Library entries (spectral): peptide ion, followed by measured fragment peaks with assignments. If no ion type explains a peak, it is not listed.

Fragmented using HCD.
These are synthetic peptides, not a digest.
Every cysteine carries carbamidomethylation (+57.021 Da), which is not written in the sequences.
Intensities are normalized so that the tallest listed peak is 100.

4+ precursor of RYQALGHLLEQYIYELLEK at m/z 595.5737
110.07 (int. 11) = immonium H
129.10 (int. 25) = y1-H2O
136.08 (int. 53) = immonium Y
147.11 (int. 11) = y1
389.24 (int. 12) = y3
470.26 (int. 22) = b8 2+
526.80 (int. 18) = b9 2+
591.33 (int. 36) = b10 2+
655.35 (int. 100) = b11 2+
736.89 (int. 27) = b12 2+
Match probability: 99%

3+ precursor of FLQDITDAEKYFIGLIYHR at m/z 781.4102
110.07 (int. 17) = immonium H
120.08 (int. 100) = immonium F
136.08 (int. 22) = immonium Y
175.12 (int. 39) = y1
215.14 (int. 10) = int IT
227.17 (int. 19) = int LI
233.16 (int. 71) = a2
242.15 (int. 21) = int LQ
244.09 (int. 16) = int QD
261.16 (int. 40) = b2
357.18 (int. 14) = int LQD
475.24 (int. 16) = y3
504.25 (int. 12) = b4
588.33 (int. 23) = y4
655.38 (int. 15) = y10 2+
758.43 (int. 62) = y6
863.45 (int. 22) = y14 2+
871.52 (int. 25) = y7
977.52 (int. 26) = y16 2+
1018.58 (int. 35) = y8
1033.03 (int. 29) = y17-NH3 2+
1041.54 (int. 24) = y17 2+
1181.64 (int. 29) = y9
Match probability: 99%

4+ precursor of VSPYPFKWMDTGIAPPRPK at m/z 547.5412
120.08 (int. 25) = immonium F
129.10 (int. 21) = y1-H2O
136.08 (int. 13) = immonium Y
143.12 (int. 15) = int GI-CO
147.11 (int. 9) = y1
159.09 (int. 6) = immonium W
159.11 (int. 33) = a2
171.11 (int. 7) = int GI
187.11 (int. 45) = b2
233.13 (int. 49) = int PY-CO
261.12 (int. 32) = int PY
297.69 (int. 40) = y5 2+
333.21 (int. 15) = y6 2+
497.32 (int. 29) = y4
501.02 (int. 43) = y17 4+
501.27 (int. 25) = y17 4+ isotope
580.98 (int. 47) = y15 3+
594.37 (int. 100) = y5
633.34 (int. 26) = int PYPFK
635.34 (int. 9) = y16 3+
665.41 (int. 38) = y6
667.68 (int. 19) = y17 3+
691.36 (int. 10) = b6
696.70 (int. 9) = y18 3+
748.91 (int. 6) = y13 2+
835.51 (int. 6) = y8
870.97 (int. 70) = y15 2+
Match probability: 99%

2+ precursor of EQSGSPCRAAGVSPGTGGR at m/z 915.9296
102.05 (int. 9) = a1
129.07 (int. 29) = int AG
158.09 (int. 25) = y1-NH3
175.12 (int. 47) = y1
232.14 (int. 17) = y2
240.10 (int. 22) = b2-H2O
289.16 (int. 17) = y3
430.21 (int. 18) = y5-NH3
447.22 (int. 19) = y5
527.25 (int. 46) = y6-NH3
543.29 (int. 17) = y12 2+
544.28 (int. 63) = y6
613.30 (int. 18) = y7-H2O
631.32 (int. 31) = y7
663.32 (int. 25) = y14-NH3 2+
787.40 (int. 60) = y9
842.41 (int. 17) = y18-H2O 2+
851.42 (int. 58) = y18 2+
858.44 (int. 52) = y10
906.93 (int. 100) = precursor-H2O 2+
907.42 (int. 17) = precursor-NH3 2+
929.48 (int. 69) = y11
1068.57 (int. 18) = y12-NH3
1287.56 (int. 40) = b13
1325.65 (int. 77) = y14-NH3
1556.70 (int. 25) = y17-NH3
Match probability: 99%

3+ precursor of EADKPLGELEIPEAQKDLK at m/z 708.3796
129.10 (int. 65) = y1-H2O
130.09 (int. 11) = y1-NH3
147.11 (int. 19) = y1
173.09 (int. 8) = a2
183.08 (int. 7) = b2-H2O
183.15 (int. 15) = int PL-CO
187.07 (int. 7) = int AD
199.11 (int. 17) = int PE-CO
200.10 (int. 6) = int AQ
211.14 (int. 9) = int PL
215.14 (int. 9) = int EL-CO
227.10 (int. 25) = int PE
243.13 (int. 16) = int EL
244.13 (int. 15) = int DK
260.20 (int. 33) = y2
268.17 (int. 7) = int PLG
298.10 (int. 6) = b3-H2O
298.14 (int. 19) = int PEA
300.16 (int. 8) = int LGE
315.17 (int. 9) = int ADK
357.21 (int. 7) = y3-H2O
375.22 (int. 13) = y3
397.21 (int. 27) = int PLGE
426.20 (int. 31) = b4-H2O
429.20 (int. 7) = int GELE
443.23 (int. 15) = int AQKD
464.76 (int. 29) = y8 2+
503.32 (int. 20) = y4
510.29 (int. 15) = int PLGEL
554.30 (int. 17) = int PEAQK
614.35 (int. 6) = y5-NH3
631.38 (int. 8) = y5
636.34 (int. 12) = b6-H2O
639.33 (int. 27) = int PLGELE
669.32 (int. 34) = int PEAQKD
693.36 (int. 8) = b7-H2O
702.41 (int. 35) = y6
822.40 (int. 29) = b8-H2O
831.46 (int. 19) = y7
840.41 (int. 25) = b8
911.48 (int. 7) = y8-NH3
928.51 (int. 100) = y8
935.48 (int. 11) = b9-H2O
953.49 (int. 15) = b9
1041.59 (int. 8) = y9
1064.52 (int. 11) = b10-H2O
1082.54 (int. 21) = b10
Match probability: 99%